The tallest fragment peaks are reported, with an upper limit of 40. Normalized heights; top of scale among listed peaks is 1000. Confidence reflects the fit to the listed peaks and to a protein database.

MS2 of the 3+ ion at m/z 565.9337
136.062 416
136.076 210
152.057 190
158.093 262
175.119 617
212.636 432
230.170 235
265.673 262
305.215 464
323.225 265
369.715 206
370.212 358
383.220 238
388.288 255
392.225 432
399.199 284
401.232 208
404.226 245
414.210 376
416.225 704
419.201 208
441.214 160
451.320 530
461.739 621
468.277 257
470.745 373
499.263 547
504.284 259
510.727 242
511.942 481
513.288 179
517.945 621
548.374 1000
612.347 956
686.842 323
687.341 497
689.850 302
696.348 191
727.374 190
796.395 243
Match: [TMTpro]-YNRS[Phospho]DIM[Oxidation]PSGR
Certainty: secure
PTMs: a TMTpro tag on the N-terminus, phosphorylation on S4 and oxidation on M7
Monoisotopic mass: 1694.7772 Da
Intensity explained: 39%
Bond coverage: 5 of 10
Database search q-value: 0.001
Protein match: Pumilio homolog 2 (Pum2, Q80U58)
Neutral mass: 1694.779 Da
Order taken from the database: N2-R3, S4-D5, I6-M7, P8-G10
Fragment ions:
175.12,y1
416.23,y4
468.28,b1
369.72,b3^2
510.73,b5^2
158.09,y1-17
399.20,y4-17
499.26,y5-64
612.35,y6-64
727.37,y7-64
404.23,b4-98^2
461.74,b5-98^2
136.08,imm(Y)
305.22,cleaved tag

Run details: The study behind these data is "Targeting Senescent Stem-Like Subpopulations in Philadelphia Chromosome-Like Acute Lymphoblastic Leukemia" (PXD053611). The sample under study is from Mus musculus. Digestion protease: trypsin. Precursors were fragmented using HCD; instrument: Q Exactive HF.